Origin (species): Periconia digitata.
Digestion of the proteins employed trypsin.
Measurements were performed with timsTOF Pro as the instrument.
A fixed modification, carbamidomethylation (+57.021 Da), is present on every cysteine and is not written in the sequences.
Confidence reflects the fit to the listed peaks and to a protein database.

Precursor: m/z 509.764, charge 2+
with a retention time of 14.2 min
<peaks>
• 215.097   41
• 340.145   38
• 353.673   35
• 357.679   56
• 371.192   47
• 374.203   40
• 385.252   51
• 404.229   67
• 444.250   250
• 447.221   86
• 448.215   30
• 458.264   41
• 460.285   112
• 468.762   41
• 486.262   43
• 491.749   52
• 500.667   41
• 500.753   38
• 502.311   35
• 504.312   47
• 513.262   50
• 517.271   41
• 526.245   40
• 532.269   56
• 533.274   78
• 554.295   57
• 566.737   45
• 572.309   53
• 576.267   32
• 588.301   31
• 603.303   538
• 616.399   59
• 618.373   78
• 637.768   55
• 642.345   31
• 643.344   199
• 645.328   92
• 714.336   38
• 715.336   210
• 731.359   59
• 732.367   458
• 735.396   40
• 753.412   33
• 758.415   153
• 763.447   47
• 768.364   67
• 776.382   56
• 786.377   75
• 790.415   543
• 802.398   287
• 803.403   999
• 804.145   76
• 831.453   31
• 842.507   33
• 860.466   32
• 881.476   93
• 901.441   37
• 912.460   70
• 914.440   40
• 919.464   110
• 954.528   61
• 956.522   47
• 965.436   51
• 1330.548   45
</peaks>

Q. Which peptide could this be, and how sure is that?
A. VEFAQPTAR - 0.99

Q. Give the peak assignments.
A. 790.415 is y(7), 444.250 is y(4), 643.344 is y(6), 919.464 is y(8), 447.221 is b(4), 554.295 is y(5)-H2O, 572.309 is y(5), 500.753 is precursor-H2O++, 901.441 is y(8)-H2O
Further peaks fit a co-eluting peptide: DVAQAELDR/2 at m/z 508.75, with 532.269 is y(4), 603.303 is y(5), 731.359 is y(6), 802.398 is y(7)